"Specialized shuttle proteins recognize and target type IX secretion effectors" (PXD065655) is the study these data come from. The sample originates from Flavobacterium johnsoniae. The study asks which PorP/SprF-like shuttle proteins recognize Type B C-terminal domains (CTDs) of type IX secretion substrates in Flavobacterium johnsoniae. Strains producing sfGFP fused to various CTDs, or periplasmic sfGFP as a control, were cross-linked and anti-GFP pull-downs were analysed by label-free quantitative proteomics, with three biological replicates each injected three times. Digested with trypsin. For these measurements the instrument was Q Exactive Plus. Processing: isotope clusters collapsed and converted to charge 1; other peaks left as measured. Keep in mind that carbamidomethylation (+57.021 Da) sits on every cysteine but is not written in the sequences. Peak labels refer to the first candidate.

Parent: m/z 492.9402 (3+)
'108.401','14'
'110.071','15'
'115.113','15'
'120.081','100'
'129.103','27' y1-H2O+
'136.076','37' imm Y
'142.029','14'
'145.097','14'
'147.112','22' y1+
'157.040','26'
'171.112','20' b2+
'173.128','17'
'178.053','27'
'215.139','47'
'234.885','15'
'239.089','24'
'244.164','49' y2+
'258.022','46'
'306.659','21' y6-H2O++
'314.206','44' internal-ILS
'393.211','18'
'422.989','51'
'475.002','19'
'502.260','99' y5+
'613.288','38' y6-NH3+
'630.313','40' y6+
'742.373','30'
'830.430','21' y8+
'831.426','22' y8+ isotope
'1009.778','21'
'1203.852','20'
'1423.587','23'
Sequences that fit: {"VASYILSLQGSNPK": "90%"}
PTMs: none | Elemental formula: C66H109N17O21 | Precursor error: +0.3 ppm | Bonds covered: 6 of 13 | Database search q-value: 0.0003 | Observed mass: 1475.799 Da | Residues whose order the peaks leave open: V1-A2, S3-L6, S7-L8, G10-N12